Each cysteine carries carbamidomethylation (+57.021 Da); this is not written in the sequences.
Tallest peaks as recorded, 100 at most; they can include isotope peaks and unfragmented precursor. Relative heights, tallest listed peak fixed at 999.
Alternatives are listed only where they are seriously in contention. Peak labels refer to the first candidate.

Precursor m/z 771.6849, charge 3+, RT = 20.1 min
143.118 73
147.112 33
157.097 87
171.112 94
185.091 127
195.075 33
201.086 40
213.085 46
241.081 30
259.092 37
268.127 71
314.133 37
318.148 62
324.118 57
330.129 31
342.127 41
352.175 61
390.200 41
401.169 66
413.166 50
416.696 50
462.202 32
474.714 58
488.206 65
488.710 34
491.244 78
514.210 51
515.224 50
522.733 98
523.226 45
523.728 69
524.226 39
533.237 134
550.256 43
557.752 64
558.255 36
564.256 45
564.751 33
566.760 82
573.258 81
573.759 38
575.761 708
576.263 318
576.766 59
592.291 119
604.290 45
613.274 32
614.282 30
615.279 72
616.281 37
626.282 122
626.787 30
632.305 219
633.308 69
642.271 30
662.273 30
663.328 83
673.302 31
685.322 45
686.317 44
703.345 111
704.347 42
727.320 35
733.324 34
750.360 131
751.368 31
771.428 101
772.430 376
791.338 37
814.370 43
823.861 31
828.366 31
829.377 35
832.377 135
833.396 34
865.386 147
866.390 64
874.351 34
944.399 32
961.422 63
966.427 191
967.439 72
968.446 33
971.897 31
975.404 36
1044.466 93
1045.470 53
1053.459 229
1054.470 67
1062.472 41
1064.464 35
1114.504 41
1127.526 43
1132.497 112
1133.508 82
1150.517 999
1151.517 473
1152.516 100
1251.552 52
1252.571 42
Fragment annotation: y1 +K (147.112), y3 +NE (390.200), y4 +T (491.244), y5 +T (592.291), y6 +A (663.328), y7 +S (750.360), y8 +D (865.386), y9 +T (966.427), y10 +S (1053.459), y11 +P (1150.517), y11++ (575.761), y12 +T (1251.552), y12++ (626.282), b2 +VA (171.112), b3 +M(+15.99) (318.148), b5 +TN (533.237), b6 +V (632.305), b7 +A (703.345), b8 +E (832.377), b9 +E (961.422), b10 +T (1062.472), y9-H2O++ (474.714), y11-H2O (1132.497), y11-H2O++ (566.760), b5-H2O (515.224), b6-NH3 (615.279), b8-H2O (814.370), b9-NH3 (944.399), b10-H2O (1044.466), a2 (143.118), int. PS-CO (157.097), int. PS (185.091), int. AE (201.086), int. EE-H2O (241.081), int. EE (259.092), int. AEE (330.129), int. M(+15.99)TNV (462.202), y11++ isotope (576.263), y11++ 2nd isotope (576.766), b6-NH3 isotope (616.281), y12++ isotope (626.787), b6 isotope (633.308), b7 isotope (704.347), y7 isotope (751.368), y8 isotope (866.390), y9 isotope (967.439), y9 2nd isotope (968.446), b10-H2O isotope (1045.470), y10 isotope (1054.470), y11-H2O isotope (1133.508), y11 isotope (1151.517), y11 2nd isotope (1152.516)
Suggested sequence: VAM(+15.99)TNVAEETTPSTDSATTNEK
Match confidence: near certain
Modified residues: oxidation on M3; Chemical formula: C92H153N25O42S; Precursor error: +0.1 ppm; Intensity explained: 72%; Cleavages seen: 18 of 21; From protein: Tetratricopeptide SHNi-TPR domain-containing protein (nasp-2, O17687); Protein positions: 30-51; Measured neutral mass: 2312.033 Da; Order not shown by the fragments: V1-A2, T4-N5, N20-E21

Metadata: The sample originates from Caenorhabditis elegans. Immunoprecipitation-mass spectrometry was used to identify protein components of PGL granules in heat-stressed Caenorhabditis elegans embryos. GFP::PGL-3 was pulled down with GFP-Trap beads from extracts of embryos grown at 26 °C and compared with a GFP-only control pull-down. Sample details: material: embryos; treatment: heat stress (26 °C); extract: GFP-Trap immunoprecipitation. The digestion used trypsin. Fragmentation by HCD; spectra measured on Orbitrap Exploris 480.